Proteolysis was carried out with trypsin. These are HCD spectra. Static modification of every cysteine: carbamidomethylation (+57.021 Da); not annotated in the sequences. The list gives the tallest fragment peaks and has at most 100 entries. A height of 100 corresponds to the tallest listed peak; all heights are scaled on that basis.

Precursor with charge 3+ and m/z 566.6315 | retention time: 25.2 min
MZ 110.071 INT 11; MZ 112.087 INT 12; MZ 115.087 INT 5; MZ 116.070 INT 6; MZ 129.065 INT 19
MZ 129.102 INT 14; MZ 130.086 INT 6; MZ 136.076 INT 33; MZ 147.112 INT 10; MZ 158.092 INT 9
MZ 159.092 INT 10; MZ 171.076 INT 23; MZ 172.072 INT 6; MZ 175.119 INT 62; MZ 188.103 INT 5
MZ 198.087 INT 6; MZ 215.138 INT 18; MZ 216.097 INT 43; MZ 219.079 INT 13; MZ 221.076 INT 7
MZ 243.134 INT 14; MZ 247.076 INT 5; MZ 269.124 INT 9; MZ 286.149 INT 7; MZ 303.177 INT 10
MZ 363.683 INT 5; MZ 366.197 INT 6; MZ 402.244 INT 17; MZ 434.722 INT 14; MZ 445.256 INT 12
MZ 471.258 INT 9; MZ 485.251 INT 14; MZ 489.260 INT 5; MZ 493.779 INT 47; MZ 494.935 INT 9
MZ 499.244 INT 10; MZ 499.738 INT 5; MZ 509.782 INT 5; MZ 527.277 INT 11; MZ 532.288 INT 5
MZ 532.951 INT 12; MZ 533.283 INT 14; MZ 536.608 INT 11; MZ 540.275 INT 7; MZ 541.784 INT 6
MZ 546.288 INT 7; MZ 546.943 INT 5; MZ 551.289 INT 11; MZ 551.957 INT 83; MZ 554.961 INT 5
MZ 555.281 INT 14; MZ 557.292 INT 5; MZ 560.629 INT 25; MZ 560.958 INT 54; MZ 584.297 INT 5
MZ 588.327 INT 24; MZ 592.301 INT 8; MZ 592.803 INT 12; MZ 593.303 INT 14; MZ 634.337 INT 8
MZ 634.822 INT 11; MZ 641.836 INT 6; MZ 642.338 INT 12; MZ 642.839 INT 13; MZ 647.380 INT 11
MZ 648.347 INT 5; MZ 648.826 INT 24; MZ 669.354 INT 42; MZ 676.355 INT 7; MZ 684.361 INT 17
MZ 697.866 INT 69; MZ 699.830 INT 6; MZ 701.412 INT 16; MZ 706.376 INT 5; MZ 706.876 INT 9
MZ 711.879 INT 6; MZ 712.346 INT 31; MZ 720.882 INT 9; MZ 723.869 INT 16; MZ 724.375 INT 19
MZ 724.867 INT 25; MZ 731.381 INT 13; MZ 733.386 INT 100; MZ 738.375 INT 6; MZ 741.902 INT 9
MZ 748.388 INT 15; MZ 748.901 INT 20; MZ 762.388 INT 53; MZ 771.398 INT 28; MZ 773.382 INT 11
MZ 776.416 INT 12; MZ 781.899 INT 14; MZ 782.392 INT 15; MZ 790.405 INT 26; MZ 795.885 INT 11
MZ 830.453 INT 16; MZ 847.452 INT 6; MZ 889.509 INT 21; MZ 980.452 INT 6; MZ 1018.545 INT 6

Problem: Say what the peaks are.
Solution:
175.12	y1
303.18	y2
402.24	y3
588.33	y4
701.41	y5
830.45	y6
493.78	y7++
551.29	y8++
706.38	y11++
471.26	y11+++
741.90	y12++
494.94	y12+++
532.95	y13+++
216.10	b2
712.35	b7
434.72	b8++
499.24	b9++
648.83	b11++
762.39	b13++
158.09	y1-NH3
286.15	y2-NH3
669.35	y10-NH3++
697.87	y11-NH3++
733.39	y12-NH3++
790.41	y13-NH3++
198.09	b2-H2O
269.12	b3-H2O
980.45	b9-NH3
188.10	a2
560.63	precursor-H2O+++
560.96	precursor-NH3+++
129.07	int(AG)
215.14	int(EL-CO)
243.13	int(EL)
112.09	imm. R-NH3
159.09	imm. W
533.28	y13+++ isotope

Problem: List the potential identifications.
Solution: TNAGPRDRELWVQR
ID confidence: firm, 99%